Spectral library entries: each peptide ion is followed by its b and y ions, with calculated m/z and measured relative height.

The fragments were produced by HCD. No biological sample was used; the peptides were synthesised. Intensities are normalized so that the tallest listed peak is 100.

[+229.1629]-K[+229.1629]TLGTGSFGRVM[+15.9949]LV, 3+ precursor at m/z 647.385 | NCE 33
294.218 : 33.3 b1^2
344.742 : 66.7 b2^2
401.284 : 100.0 b3^2
429.794 : 66.7 b4^2
480.318 : 33.3 b5^2
552.345 : 33.3 b7^2

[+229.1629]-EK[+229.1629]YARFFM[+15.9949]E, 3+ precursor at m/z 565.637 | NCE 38
148.060 : 94.7 y1
295.096 : 42.1 y2
358.739 : 68.4 b2^2
359.213 : 52.6 b1
440.271 : 79.0 b3^2
442.164 : 10.5 y3
475.789 : 100.0 b4^2
553.840 : 31.6 b5^2
627.374 : 10.5 b6^2
668.850 : 15.8 y8^2
700.908 : 31.6 b7^2

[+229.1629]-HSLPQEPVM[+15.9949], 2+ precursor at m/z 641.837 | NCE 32
166.053 : 38.0 y1
265.122 : 16.0 y2
332.703 : 1.0 b4^2
362.174 : 71.0 y3
367.229 : 11.0 b1
396.732 : 9.0 b5^2
454.261 : 26.0 b2
461.253 : 14.0 b6^2
491.217 : 3.0 y4
509.780 : 11.0 b7^2
559.314 : 1.0 b8^2
567.345 : 100.0 b3
664.398 : 3.0 b4
716.328 : 8.0 y6
792.457 : 26.0 b5
921.499 : 76.0 b6
1018.552 : 2.0 b7
1117.620 : 6.0 b8

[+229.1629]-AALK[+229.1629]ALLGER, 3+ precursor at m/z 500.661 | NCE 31
175.119 : 61.0 y1
301.207 : 8.0 b1
361.183 : 4.0 y3
372.244 : 5.0 b2
421.797 : 16.0 b4^2
457.315 : 24.0 b5^2
474.267 : 5.0 y4
485.328 : 5.0 b3
508.327 : 3.0 y7^2
513.857 : 49.0 b6^2
564.869 : 7.0 y8^2
570.399 : 41.0 b7^2
587.351 : 3.0 y5
598.910 : 30.0 b8^2
600.387 : 20.0 y9^2
658.388 : 6.0 y6
663.431 : 100.0 b9^2

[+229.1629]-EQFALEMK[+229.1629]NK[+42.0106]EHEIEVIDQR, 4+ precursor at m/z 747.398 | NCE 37
175.119 : 8.0 y1
303.178 : 100.0 y2
359.213 : 5.0 b1
418.204 : 3.0 y3
487.271 : 6.0 b2
531.289 : 5.0 y4
569.796 : 5.0 y9^2
573.988 : 5.0 b10^3
630.357 : 9.0 y5
634.340 : 8.0 b3
662.689 : 24.0 b12^3
705.377 : 16.0 b4
705.703 : 36.0 b13^3
718.405 : 11.0 b8^2
743.398 : 19.0 b14^3
759.400 : 17.0 y6
775.426 : 8.0 b9^2
786.412 : 24.0 b15^3
818.461 : 7.0 b5
819.435 : 8.0 b16^3
860.479 : 13.0 b10^2
872.484 : 24.0 y7
895.472 : 11.0 b18^3
925.000 : 31.0 b11^2
938.158 : 2.0 b19^3
947.504 : 7.0 b6
955.021 : 2.0 y13^2
993.530 : 2.0 b12^2
1001.526 : 12.0 y8
1138.585 : 5.0 y9

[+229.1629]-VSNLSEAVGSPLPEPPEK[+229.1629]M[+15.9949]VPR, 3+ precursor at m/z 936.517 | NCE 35
175.119 : 7.0 y1
272.172 : 10.4 y2
329.239 : 16.5 b1
371.240 : 3.5 y3
416.271 : 6.1 b2
438.270 : 3.5 y5^2
518.276 : 1.7 y4
530.314 : 20.9 b3
551.318 : 2.6 y7^2
599.844 : 66.1 y8^2
643.398 : 34.8 b4
664.366 : 0.9 y9^2
712.892 : 41.7 y10^2
730.430 : 20.0 b5
769.434 : 1.7 y11^2
817.961 : 10.4 y12^2
859.472 : 57.4 b6
861.477 : 4.3 y13^2
875.533 : 3.5 y5
889.987 : 3.5 y14^2
930.509 : 100.0 b7
939.521 : 2.6 y15^2
975.040 : 1.7 y16^2
1029.578 : 45.2 b8
1086.599 : 33.0 b9
1101.629 : 6.1 y7
1145.638 : 13.9 b18^2
1173.631 : 59.1 b10
1198.682 : 28.7 y8
1240.157 : 1.7 y21^2
1268.690 : 1.7 b20^2
1270.684 : 3.5 b11
1327.724 : 5.2 y9
1383.768 : 18.3 b12
1424.777 : 27.8 y10
1537.861 : 1.7 y11
1609.864 : 8.7 b14
1634.914 : 3.5 y12
1778.967 : 1.7 y14

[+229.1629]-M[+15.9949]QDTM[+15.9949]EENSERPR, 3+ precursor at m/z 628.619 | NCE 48
175.119 : 56.0 y1
214.640 : 33.0 y3^2
272.172 : 100.0 y2
279.161 : 9.0 y4^2
322.677 : 12.0 y5^2
377.206 : 13.0 b1
379.699 : 43.0 y6^2
428.273 : 16.0 y3
444.220 : 29.0 y7^2
505.264 : 8.0 b2
508.741 : 10.0 y8^2
582.259 : 3.0 y9^2
620.291 : 13.0 b3
644.347 : 8.0 y5
721.339 : 7.0 b4
758.390 : 11.0 y6
887.433 : 5.0 y7
1016.476 : 2.0 y8

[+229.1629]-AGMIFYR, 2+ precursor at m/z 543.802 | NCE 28
175.119 : 80.0 y1
301.207 : 18.0 b1
338.182 : 5.0 y2
485.251 : 11.0 y3
489.269 : 25.0 b3
602.353 : 80.0 b4
749.422 : 100.0 b5
786.397 : 22.0 y6
912.485 : 40.0 b6

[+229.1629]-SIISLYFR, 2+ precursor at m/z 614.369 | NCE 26
175.119 : 100.0 y1
317.202 : 36.0 b1
322.187 : 8.0 y2
430.286 : 30.0 b2
485.251 : 7.0 y3
543.370 : 33.0 b3
598.335 : 8.0 y4
630.402 : 24.0 b4
685.367 : 22.0 y5
743.486 : 75.0 b5
798.451 : 36.0 y6
906.550 : 93.0 b6
911.535 : 29.0 y7
1053.618 : 55.0 b7

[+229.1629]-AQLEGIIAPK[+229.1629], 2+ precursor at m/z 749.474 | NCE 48
301.207 : 79.0 b1
376.276 : 50.0 y1
429.266 : 100.0 b2
473.328 : 88.0 y2
542.350 : 25.0 b3
544.366 : 25.0 y3
657.450 : 9.0 y4
671.393 : 43.0 b4
728.414 : 84.0 b5
841.498 : 31.0 b6
954.582 : 11.0 b7